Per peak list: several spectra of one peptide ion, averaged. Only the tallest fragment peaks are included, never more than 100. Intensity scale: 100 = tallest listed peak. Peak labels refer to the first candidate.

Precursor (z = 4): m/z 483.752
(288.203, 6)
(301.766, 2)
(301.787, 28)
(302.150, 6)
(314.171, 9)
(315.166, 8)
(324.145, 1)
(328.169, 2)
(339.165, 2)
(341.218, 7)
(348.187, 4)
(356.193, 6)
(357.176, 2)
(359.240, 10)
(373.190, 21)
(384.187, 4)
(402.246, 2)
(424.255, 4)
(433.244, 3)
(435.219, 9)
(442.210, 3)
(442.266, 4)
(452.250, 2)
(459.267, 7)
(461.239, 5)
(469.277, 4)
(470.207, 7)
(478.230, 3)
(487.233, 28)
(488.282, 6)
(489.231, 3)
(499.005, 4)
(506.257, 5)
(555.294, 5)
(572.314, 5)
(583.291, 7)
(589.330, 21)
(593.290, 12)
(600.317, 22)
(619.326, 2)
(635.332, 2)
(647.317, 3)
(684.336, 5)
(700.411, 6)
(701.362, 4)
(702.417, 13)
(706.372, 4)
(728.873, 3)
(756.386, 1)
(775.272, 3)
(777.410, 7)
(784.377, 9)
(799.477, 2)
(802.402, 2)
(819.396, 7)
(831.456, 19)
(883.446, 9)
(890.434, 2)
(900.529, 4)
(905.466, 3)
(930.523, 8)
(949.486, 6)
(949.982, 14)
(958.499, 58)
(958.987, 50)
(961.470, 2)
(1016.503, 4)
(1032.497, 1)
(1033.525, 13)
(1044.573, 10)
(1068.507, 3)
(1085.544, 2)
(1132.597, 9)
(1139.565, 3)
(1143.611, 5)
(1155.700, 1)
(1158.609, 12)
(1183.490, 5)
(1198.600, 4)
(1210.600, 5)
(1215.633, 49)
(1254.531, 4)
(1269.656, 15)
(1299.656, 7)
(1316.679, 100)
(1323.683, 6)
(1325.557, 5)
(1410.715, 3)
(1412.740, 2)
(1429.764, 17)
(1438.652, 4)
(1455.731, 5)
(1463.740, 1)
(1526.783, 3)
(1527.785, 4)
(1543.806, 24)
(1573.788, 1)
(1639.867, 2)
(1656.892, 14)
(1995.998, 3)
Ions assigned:
288.20 y2
359.24 y3
488.28 y4
589.33 y5
702.42 y6
831.46 y7
930.52 y8
1044.57 y9
1158.61 y10
1215.63 y11
1316.68 y12
1429.76 y13
1543.81 y14
1656.89 y15
1198.60 y11-NH3
1299.66 y12-NH3
1412.74 y13-NH3
1526.78 y14-NH3
1639.87 y15-NH3
314.17 int(EAL)
341.22 int(LNI)
356.19 int(QLN)
442.27 int(LNIT)
469.28 int(QLNI)
1527.79 y14-NH3+i
Candidates:
1. M[Oxidation]QLNITGNNVEITEALR (very high)
Molecular formula: C80H138N24O29S
Monoisotopic mass: 1930.9782 Da
Matched intensity: 41%
Protein match: Ribosome hibernation promoting factor (hpf, P0AFX0)
Protein positions: 1-17

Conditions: The biological material was derived from Escherichia coli. Note that fragmentation was by HCD.